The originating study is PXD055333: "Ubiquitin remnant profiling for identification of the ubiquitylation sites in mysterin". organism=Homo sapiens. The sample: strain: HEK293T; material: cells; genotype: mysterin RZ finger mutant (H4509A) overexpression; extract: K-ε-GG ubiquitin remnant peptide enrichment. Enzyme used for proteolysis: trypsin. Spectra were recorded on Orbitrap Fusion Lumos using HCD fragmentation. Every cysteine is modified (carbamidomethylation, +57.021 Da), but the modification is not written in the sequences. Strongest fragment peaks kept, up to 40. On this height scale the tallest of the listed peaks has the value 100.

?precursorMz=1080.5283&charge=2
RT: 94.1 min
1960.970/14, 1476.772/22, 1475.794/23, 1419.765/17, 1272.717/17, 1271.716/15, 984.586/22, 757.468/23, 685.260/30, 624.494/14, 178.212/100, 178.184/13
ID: (pyro)-QLCDNAGFDATNILNK(gg)LR (tentative, 60%)
Precursor neutral mass: 2159.042 Da
Annotated peaks:
* 685.260 = b6
* 1475.794 = y12
* 757.468 = y5
* 984.586 = y7
* 1272.717 = y10 13C
* 1271.716 = y10